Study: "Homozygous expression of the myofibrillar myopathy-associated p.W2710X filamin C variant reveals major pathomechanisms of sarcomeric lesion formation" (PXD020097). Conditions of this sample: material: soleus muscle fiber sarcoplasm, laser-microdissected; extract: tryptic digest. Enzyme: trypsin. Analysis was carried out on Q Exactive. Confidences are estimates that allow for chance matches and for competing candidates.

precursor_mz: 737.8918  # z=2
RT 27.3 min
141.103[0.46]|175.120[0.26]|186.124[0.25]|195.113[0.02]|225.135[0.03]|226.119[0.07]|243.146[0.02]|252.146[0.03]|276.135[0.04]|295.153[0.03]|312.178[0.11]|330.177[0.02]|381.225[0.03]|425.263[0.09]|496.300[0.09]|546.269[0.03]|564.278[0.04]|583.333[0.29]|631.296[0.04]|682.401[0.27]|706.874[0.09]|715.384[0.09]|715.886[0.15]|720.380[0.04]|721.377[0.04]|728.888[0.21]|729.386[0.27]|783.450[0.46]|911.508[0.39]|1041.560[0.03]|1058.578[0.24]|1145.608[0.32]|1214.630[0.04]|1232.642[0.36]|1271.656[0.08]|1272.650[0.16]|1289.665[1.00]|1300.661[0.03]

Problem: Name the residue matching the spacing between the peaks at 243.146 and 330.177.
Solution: The step is 87.031; serine (S) has residue mass 87.032 and matches it.

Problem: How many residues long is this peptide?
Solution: 13 residues.

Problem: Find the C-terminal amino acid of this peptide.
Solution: Arginine, symbol R.

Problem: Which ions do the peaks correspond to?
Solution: 175.120 is y1 +R | 312.178 is y2 +H | 425.263 is y3 +L | 496.300 is y4 +A | 583.333 is y5 +S | 682.401 is y6 +V | 783.450 is y7 +T | 911.508 is y8 +Q | 1058.578 is y9 +F | 1145.608 is y10 +S | 1232.642 is y11 +S | 1289.665 is y12 +G | 186.124 is b1 +[Carbamidomethyl]-K | 243.146 is b2 +G | 330.177 is b3 +S | 564.278 is b5 +SF | 1300.661 is b12 | 295.153 is y2-NH3 | 1214.630 is y11-H2O | 1271.656 is y12-H2O | 225.135 is b2-H2O | 226.119 is b2-NH3 | 546.269 is b5-H2O | 728.888 is prec-H2O²⁺ | 729.386 is prec-NH3²⁺ | 276.135 is int(FQ)

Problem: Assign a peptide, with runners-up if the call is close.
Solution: [Carbamidomethyl]-KGSSFQTVSALHR
Estimated probability: 90%

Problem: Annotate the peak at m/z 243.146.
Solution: m/z 243.146, ion b2, the first 2 residues (KG), charge 1+.